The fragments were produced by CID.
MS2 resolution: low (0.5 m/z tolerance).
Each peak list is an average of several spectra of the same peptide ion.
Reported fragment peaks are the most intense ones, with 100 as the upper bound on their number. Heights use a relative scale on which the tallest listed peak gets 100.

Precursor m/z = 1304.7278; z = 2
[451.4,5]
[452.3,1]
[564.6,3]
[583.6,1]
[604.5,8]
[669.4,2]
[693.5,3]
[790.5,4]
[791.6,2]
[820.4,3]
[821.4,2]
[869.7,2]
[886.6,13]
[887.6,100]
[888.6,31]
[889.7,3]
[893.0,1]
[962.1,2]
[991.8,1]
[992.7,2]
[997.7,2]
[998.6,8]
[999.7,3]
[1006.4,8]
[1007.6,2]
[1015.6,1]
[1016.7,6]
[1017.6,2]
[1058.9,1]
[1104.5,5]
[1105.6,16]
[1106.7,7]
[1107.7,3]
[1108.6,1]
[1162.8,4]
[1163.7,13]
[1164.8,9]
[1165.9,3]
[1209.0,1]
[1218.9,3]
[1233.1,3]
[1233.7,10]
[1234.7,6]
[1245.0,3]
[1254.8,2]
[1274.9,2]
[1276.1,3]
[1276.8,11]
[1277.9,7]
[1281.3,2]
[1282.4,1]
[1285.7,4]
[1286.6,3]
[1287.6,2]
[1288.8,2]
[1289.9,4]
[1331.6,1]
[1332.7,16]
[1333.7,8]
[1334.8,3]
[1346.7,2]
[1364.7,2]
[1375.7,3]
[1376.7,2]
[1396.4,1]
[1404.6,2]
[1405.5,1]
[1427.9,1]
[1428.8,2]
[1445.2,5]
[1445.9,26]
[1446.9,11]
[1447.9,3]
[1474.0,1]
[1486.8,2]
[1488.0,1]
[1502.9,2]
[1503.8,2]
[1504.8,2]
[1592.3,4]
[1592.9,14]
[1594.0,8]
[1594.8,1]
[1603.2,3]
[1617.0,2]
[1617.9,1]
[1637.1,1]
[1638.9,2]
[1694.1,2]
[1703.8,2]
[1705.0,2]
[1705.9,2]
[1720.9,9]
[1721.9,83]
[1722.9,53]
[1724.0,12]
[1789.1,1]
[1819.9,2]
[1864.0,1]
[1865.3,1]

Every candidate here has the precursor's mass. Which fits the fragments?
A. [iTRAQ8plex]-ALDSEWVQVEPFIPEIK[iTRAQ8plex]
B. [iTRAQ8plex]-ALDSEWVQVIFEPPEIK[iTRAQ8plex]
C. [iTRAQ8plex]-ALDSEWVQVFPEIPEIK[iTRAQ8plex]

Select B ([iTRAQ8plex]-ALDSEWVQVIFEPPEIK[iTRAQ8plex]).

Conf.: 99%
Annotation: y1 at 451.4, y1 M+1 at 452.3, y2 at 564.6, b3 at 604.5, y3 at 693.5, y4 at 790.5, y4 M+1 at 791.6, b5 at 820.4, b5 M+1 at 821.4, y5 at 887.6, y5 M+1 at 888.6, y6-H2O at 998.6, y6 at 1016.7, y6 M+1 at 1017.6, b7 at 1105.6, b7 M+1 at 1106.7, y7 at 1163.7, y7 M+1 at 1164.8, b8 at 1233.7, b8 M+1 at 1234.7, y8 at 1276.8, y8 M+1 at 1277.9, b9 at 1332.7, b9 M+1 at 1333.7, y9 at 1375.7, y9 M+1 at 1376.7, b10 at 1445.9, b10 M+1 at 1446.9, y10 at 1503.8, y10 M+1 at 1504.8, b11 at 1592.9, b11 M+1 at 1594.0, b12 at 1721.9, b12 M+1 at 1722.9